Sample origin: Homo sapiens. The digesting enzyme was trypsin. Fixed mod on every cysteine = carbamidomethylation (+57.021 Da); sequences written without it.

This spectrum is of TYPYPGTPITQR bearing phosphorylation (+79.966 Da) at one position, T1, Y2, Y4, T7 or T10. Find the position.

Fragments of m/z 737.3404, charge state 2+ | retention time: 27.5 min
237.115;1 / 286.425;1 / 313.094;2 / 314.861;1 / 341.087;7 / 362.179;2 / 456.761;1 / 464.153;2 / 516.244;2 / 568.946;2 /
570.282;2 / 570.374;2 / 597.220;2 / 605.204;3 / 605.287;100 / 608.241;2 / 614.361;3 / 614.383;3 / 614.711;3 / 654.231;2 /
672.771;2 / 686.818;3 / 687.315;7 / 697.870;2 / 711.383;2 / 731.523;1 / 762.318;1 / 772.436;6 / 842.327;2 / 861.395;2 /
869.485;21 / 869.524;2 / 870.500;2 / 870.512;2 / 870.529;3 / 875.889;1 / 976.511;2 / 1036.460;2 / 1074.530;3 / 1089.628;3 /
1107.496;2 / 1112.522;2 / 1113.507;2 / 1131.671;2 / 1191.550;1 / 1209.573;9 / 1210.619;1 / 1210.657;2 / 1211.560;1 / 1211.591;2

Judged by y10++ at 605.287, y9+ at 1112.522 and y10+ at 1209.573, the fit is to Y4 and not to Y2. The fragment evidence, y10++ at 605.287, y11++ at 686.818 and y10+ at 1209.573, agrees with Y4 but not with T1. Modification at Y4 explains b4+ at 605.204, y7+ at 772.436 and y8+ at 869.485; modification at T7 does not. The position is Y4, as in TYPY(ph)PGTPITQR.

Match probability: 99%
Annotation:
605.204 → b4+
605.287 → y10++
614.361 → y5+
686.818 → y11++
772.436 → y7+
842.327 → b7-H2O+
869.485 → y8+
1112.522 → y9+
1191.550 → y10-H2O+
1209.573 → y10+